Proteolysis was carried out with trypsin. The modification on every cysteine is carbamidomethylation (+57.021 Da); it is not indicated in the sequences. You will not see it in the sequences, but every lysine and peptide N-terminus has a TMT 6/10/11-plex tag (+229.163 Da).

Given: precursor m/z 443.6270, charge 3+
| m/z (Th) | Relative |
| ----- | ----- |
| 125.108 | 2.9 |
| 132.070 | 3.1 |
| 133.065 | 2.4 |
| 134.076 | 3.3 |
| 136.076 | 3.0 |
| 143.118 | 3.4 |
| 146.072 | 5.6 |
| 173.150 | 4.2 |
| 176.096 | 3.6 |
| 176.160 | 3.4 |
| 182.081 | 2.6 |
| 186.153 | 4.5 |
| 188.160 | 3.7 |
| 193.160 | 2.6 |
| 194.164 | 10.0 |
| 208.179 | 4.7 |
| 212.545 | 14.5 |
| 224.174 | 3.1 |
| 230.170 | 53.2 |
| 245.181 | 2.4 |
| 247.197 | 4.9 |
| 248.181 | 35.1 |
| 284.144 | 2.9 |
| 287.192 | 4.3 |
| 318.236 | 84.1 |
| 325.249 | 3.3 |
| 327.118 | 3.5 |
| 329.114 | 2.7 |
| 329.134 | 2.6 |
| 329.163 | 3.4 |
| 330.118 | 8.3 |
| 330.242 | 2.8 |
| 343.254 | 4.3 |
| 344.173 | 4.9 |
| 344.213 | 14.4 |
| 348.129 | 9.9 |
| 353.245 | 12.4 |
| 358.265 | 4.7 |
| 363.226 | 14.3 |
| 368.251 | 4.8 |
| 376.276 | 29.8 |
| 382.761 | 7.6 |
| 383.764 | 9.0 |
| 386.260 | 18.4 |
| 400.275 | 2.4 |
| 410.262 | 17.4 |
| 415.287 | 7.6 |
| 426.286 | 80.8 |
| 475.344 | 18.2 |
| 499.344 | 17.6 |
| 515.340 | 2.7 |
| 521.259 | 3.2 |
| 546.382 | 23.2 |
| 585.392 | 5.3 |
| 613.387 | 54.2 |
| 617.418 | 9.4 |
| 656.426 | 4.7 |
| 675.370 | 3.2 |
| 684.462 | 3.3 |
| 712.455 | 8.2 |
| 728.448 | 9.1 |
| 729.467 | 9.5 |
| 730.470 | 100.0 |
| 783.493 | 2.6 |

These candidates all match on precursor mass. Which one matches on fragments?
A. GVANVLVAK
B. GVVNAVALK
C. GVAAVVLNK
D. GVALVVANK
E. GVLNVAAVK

Final answer: E, GVLNVAAVK.

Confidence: 0.99
Fragment annotation:
- intact tag, 230.170
- b1, 287.192
- a2, 358.265
- b2-H2O, 368.251
- y1, 376.276
- b2, 386.260
- y2, 475.344
- b3, 499.344
- y3, 546.382
- a4, 585.392
- b4, 613.387
- y4, 617.418
- a5, 684.462
- b5, 712.455
- b6, 783.493